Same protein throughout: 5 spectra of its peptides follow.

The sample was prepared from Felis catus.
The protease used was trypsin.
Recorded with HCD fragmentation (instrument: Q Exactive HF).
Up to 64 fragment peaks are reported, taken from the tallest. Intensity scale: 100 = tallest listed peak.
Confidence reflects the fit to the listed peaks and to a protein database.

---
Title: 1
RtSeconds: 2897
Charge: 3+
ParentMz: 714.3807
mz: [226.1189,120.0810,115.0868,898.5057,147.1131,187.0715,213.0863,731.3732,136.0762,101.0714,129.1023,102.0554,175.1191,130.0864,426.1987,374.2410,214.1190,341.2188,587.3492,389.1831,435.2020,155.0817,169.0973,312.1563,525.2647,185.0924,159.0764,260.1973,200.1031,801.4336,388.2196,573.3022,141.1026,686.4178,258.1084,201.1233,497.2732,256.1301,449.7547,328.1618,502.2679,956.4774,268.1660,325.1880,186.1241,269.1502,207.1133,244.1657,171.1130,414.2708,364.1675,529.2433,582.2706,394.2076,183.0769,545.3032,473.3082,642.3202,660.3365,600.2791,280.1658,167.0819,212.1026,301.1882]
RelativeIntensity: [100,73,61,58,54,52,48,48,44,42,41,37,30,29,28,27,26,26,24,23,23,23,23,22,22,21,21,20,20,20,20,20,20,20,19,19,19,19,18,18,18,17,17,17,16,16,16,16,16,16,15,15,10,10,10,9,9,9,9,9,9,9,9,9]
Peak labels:
y(1)	147.1131
y(2)	260.1973
y(3)	374.2410
y(4)	473.3082
y(5)	587.3492
y(6)	686.4178
y(8)	898.5057
y(8) 2+	449.7547
b(2)	169.0973
b(3)	256.1301
b(6)	573.3022
b(7)	660.3365
b(8)	731.3732
b(10)	956.4774
y(1)-H2O	129.1023
y(1)-NH3	130.0864
b(7)-H2O	642.3202
a(2)	141.1026
internal-PDV	312.1563
internal-PQV	325.1880
internal-NVN	328.1618
internal-PSFG	389.1831
internal-PDVN	426.1987
internal-PSFGI	502.2679
internal-PDVNV	525.2647
Q immonium	101.0714
F immonium	120.0810
Putative IDs:
- APSFGISAPQVSTPDVNVNLK 99%

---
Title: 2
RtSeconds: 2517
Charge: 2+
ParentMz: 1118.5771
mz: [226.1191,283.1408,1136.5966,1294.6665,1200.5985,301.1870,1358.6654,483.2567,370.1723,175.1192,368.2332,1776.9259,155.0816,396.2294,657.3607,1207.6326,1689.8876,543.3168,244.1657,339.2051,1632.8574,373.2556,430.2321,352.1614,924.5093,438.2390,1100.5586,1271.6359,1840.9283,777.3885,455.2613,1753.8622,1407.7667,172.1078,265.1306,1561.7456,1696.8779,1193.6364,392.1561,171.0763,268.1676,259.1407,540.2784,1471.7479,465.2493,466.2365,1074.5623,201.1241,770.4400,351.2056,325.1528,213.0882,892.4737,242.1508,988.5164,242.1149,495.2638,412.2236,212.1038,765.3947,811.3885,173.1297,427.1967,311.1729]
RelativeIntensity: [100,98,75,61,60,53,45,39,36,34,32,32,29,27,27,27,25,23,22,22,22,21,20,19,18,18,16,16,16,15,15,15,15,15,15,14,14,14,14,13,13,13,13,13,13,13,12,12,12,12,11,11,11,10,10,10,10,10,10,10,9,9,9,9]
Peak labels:
y(2)	244.1657
y(3)	301.1870
y(4)	430.2321
y(5)	543.3168
y(6)	657.3607
y(7)	770.4400
y(9)	988.5164
y(11)	1200.5985
y(12)	1271.6359
y(13)	1358.6654
y(14)	1471.7479
y(16)	1696.8779
y(17)	1753.8622
y(18)	1840.9283
b(2)	155.0816
b(3)	283.1408
b(4)	396.2294
b(5)	483.2567
b(6)	540.2784
b(8)	765.3947
y(4)-H2O	412.2236
y(11)-CH4SO	1136.5966
y(12)-CH4SO	1207.6326
y(13)-CH4SO	1294.6665
y(16)-CH4SO	1632.8574
y(17)-CH4SO	1689.8876
y(18)-CH4SO	1776.9259
b(3)-H2O	265.1306
b(5)-H2O	465.2493
b(5)-NH3	466.2365
a(4)	368.2332
a(5)	455.2613
internal-IS-CO	173.1297
internal-IS	201.1241
internal-PD	213.0882
internal-PQ	226.1191
internal-SGP	242.1149
internal-QI	242.1508
internal-PQI	339.2051
internal-SGPQ	370.1723
Putative IDs:
- GPQISGPQISAPDM(+15.99)ALNLEGPK 99%

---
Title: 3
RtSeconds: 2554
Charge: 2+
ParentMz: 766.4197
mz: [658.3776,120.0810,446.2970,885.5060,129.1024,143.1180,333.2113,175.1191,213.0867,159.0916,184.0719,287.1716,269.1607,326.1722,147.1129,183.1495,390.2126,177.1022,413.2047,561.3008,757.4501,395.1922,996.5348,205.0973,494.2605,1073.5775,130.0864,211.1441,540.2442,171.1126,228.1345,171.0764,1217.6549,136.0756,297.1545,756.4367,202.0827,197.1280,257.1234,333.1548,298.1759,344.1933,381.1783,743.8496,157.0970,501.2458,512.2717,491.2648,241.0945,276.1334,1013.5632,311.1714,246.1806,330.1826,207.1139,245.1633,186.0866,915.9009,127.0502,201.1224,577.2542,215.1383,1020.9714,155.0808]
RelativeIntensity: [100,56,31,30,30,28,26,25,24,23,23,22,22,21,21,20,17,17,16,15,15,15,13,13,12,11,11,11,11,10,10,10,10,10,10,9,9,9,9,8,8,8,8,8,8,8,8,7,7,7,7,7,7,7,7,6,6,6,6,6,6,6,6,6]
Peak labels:
y(1)	147.1129
y(2)	246.1806
y(3)	333.2113
y(4)	446.2970
y(6)	658.3776
y(7)	757.4501
y(9)	885.5060
y(10)	1013.5632
y(12)	1217.6549
b(3)	202.0827
y(1)-H2O	129.1024
y(1)-NH3	130.0864
y(10)-NH3	996.5348
b(2)-H2O	127.0502
b(3)-H2O	184.0719
b(4)-H2O	297.1545
b(6)-H2O	501.2458
internal-GI-CO	143.1180
internal-GI	171.1126
internal-GF-CO	177.1022
internal-QG	186.0866
internal-VP	197.1280
internal-IS	201.1224
internal-GF	205.0973
internal-PD	213.0867
internal-GIG	228.1345
internal-QGA	257.1234
internal-FQ	276.1334
internal-PDI	326.1722
internal-GFQ	333.1548
internal-PDIS	413.2047
internal-PDISV	512.2717
F immonium	120.0810
Putative IDs:
- GSGIGFQGAVPDISVK 99%

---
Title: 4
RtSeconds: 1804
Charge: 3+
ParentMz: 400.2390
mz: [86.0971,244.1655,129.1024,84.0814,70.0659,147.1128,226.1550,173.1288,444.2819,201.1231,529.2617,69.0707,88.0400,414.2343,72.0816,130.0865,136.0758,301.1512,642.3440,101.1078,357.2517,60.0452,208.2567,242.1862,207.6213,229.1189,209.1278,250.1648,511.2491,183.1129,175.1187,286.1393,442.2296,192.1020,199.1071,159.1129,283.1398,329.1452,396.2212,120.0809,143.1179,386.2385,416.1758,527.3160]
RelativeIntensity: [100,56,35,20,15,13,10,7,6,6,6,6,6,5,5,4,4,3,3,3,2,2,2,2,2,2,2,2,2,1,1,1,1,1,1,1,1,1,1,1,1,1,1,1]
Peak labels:
y(1)	147.1128
y(2)	244.1655
y(3)	357.2517
y(4)	444.2819
b(2)	242.1862
b(4)	414.2343
b(4) 2+	207.6213
b(5)	527.3160
b(6)	642.3440
y(1)-H2O	129.1024
y(1)-NH3	130.0865
y(2)-H2O	226.1550
b(4)-H2O	396.2212
b(4)-NH3 2+	199.1071
a(4)	386.2385
internal-IS-CO	173.1288
internal-IS-H2O	183.1129
internal-IS	201.1231
internal-DL	229.1189
internal-GDL	286.1393
internal-KGD	301.1512
S immonium	60.0452
P immonium	70.0659
K-NH3 immonium	84.0814
L/I immonium	86.0971
D immonium	88.0400
K immonium	101.1078
Putative IDs:
- IKGDLDISIPK 99%

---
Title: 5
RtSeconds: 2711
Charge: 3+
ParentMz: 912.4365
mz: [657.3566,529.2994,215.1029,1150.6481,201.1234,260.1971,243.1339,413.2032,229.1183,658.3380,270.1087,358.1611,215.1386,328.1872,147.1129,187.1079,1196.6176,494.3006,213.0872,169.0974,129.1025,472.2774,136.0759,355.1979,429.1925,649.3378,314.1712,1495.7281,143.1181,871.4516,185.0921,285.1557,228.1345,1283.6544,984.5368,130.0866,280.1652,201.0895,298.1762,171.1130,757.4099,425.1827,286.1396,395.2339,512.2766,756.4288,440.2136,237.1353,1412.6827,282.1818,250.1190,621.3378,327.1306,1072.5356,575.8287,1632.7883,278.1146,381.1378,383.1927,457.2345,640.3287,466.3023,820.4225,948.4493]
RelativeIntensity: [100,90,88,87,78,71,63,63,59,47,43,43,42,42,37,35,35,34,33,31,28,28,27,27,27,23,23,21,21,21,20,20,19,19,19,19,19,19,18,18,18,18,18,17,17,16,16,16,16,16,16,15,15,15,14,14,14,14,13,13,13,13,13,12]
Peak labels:
y(1)	147.1129
y(2)	260.1971
y(4)	472.2774
y(5)	529.2994
y(6)	658.3380
y(7)	757.4099
y(8)	871.4516
y(9)	984.5368
y(11)	1196.6176
y(12)	1283.6544
y(13)	1412.6827
b(2)	215.1029
b(3)	328.1872
b(4)	457.2345
y(1)-H2O	129.1025
y(1)-NH3	130.0866
y(5)-NH3	512.2766
y(6)-H2O	640.3287
y(14)-CH4SO	1495.7281
y(15)-CH4SO	1632.7883
a(2)	187.1079
internal-GPD	270.1087
internal-PSL-H2O	280.1652
internal-VEG	286.1396
internal-PSL	298.1762
internal-LEA	314.1712
internal-DLE	358.1611
internal-VEGP	383.1927
internal-PSLD	413.2032
internal-PDIN	440.2136
Putative IDs:
- VDLEAPSLDVHM(+15.99)ESPDINVEGPDIK 99%

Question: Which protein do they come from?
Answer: AHNAK nucleoprotein (AHNAK, A0ABI8ARF9).